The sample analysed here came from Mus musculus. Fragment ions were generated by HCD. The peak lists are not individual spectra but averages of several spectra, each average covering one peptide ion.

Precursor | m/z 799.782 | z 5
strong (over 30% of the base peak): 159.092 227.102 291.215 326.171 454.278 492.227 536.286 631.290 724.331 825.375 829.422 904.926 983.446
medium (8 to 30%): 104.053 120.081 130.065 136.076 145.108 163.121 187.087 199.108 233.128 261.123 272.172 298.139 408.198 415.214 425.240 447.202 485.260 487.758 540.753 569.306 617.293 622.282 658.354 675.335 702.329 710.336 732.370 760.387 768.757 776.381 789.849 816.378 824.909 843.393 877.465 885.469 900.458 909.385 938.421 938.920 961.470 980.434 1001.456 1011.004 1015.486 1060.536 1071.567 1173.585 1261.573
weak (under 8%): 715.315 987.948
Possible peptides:
#1 [+144.1021]-RDS[+79.9663]FIGTPYWMAPEVVLC[+57.0215]ETMK[+144.1021]DAPYDYK[+144.1021], probability 65%
#2 [+144.1021]-RDSFIGT[+79.9663]PYWMAPEVVLC[+57.0215]ETMK[+144.1021]DAPYDYK[+144.1021], probability 30%
From protein: Serine/threonine-protein kinase 10 (Stk10, O55098)
Residues: 189-217
Taxon: Mus musculus
Interpreted peaks (first sequence):
104.053 M immonium
120.081 F immonium
136.076 Y immonium
145.108 whole tag
159.092 W immonium
199.108 int(TP)
227.102 int(PE)
233.128 int(PY-CO)
261.123 int(PY)
291.215 y1
298.139 int(APE)
326.171 int(PEV)
415.214 y5²⁺
425.240 int(PEVV)
447.202 int(PYW)
454.278 y2
485.260 b3-H3PO4
492.227 b7-H2O²⁺
540.753 b8-H2O²⁺
569.306 y3
622.282 b9-H2O²⁺
631.290 b9²⁺
675.335 b10-H3PO4²⁺
724.331 b10²⁺
732.370 y4
760.387 y10²⁺
776.381 b12-H3PO4²⁺
789.849 b11²⁺
824.909 y11²⁺
825.375 b12²⁺
829.422 y5
843.393 b5
900.458 y6
904.926 y12²⁺
938.421 b14²⁺
938.920 b14²⁺ isotope
961.470 y13²⁺
983.446 b7-H2O
987.948 b15²⁺
1001.456 b7
1011.004 y14²⁺
1015.486 y7
1060.536 y15²⁺
1173.585 y17²⁺
1261.573 b9